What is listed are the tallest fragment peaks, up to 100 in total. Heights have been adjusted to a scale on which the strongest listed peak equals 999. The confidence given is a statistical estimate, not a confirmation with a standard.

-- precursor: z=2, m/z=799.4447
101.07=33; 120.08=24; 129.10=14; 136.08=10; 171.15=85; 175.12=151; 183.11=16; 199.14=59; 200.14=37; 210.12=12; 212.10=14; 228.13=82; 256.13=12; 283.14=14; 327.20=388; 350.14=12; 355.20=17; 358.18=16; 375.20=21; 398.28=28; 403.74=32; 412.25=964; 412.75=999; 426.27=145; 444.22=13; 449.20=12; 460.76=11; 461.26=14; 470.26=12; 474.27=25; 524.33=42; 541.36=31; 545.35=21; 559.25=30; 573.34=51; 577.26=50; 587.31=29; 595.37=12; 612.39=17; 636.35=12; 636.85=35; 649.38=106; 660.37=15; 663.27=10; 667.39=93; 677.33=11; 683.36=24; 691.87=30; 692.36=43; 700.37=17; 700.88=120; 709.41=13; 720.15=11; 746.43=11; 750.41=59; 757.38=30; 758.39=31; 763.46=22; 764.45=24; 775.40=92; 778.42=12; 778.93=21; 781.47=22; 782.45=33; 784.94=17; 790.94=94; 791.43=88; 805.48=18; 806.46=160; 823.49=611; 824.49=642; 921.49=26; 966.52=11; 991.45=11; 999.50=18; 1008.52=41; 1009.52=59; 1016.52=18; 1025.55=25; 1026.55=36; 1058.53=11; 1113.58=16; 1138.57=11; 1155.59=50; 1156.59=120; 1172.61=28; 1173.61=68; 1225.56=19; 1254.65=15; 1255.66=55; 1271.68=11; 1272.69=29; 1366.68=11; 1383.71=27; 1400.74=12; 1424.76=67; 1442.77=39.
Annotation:
412.75  y(7)(2+)+i
412.25  y(7)(2+)
824.49  y(7)+i
823.49  y(7)
327.20  b(3)
806.46  y(7)-17
175.12  y(1)
426.27  b(4)
649.38  int. PNAPLR
790.94  p-17(2+)
775.40  b(7)
171.15  a(2)
228.13  int. VQ
199.14  b(2)
573.34  b(5)
1155.59  y(10)-17
692.36  y(12)-17(2+)+i
524.33  y(4)-17
1008.52  y(9)-17
200.14  int. VQ-28
101.07  Q immonium
403.74  y(7)-17(2+)
541.36  y(4)
691.87  y(12)-17(2+)
757.38  b(7)-18
1172.61  y(10)
398.28  a(4)
921.49  y(8)-17
474.27  int. VQVF
1025.55  y(9)
120.08  F immonium
545.35  a(5)
375.20  int. QVF
700.37  y(12)(2+)
612.39  y(5)
660.37  b(6)
1254.65  y(11)-17
283.14  int. PNA
212.10  int. PN
709.41  y(6)-17
449.20  int. VFSD
595.37  y(5)-17
636.35  y(11)(2+)
350.14  int. FSD
460.76  y(8)-18(2+)
1271.68  y(11)
Candidates, best first:
1. VVQVFSDPNAPLRR (99%)
PTMs: none
Theoretical neutral mass: 1596.8736 Da
Error: +0.8 ppm
Bonds covered: 9 of 13
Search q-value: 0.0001
Organism: Pisum sativum

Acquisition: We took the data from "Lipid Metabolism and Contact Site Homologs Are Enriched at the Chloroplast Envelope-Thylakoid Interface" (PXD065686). organism=Lathyrus oleraceus. Sample details: material: chloroplast membrane fraction; extract: sucrose gradient membrane fraction, in-gel tryptic digest. Proteins were proteolysed with trypsin. MS/MS acquired on Orbitrap Eclipse.